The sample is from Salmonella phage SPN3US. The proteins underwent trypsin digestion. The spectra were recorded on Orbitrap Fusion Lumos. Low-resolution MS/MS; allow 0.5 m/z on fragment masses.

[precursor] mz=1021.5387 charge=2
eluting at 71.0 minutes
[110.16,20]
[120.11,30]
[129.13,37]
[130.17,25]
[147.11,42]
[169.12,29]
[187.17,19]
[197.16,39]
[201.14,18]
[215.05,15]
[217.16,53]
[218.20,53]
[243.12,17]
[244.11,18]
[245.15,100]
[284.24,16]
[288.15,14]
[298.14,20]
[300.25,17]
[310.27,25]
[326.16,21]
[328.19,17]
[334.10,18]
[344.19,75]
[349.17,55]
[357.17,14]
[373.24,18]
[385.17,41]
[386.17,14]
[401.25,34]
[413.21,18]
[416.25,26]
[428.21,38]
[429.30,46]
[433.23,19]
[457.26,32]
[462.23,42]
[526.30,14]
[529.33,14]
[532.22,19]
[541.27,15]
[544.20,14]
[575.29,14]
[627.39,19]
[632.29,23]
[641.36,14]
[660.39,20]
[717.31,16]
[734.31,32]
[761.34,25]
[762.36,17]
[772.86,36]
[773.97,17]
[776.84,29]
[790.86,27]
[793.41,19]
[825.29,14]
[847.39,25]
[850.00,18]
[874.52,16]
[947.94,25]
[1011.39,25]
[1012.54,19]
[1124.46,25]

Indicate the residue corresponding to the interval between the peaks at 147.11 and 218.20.
The step is 71.09; alanine (A) has residue mass 71.04 and matches it.

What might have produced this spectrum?
1. FPVISEDKDHIEGILMAK 0.99

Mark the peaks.
imm H 110.16
y1-18 129.13
y1 147.11
y2-17 201.14
a2 217.16
y2 218.20
b2 245.15
b3-18 326.16
b3 344.19
y3 349.17
a4 429.30
b4 457.26
y4 462.23
b5-18 526.30
b5 544.20
y5 575.29
y6 632.29
b11(2+) 641.36
b13(2+) 734.31
y7 761.34
y14(2+) 793.41
y15(2+) 850.00
y8 874.52

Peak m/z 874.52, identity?
For m/z 874.52, the assignment is y8: the last 8 residues (IEGILMAK), charge 1+.

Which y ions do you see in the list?
y1, y2, y3, y4, y5, y6, y7, y8, y14 and y15.

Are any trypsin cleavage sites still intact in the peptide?
1 (after K8).

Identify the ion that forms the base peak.
The signal at m/z 245.15 is annotated b2: the first 2 residues (FP), charge 1+.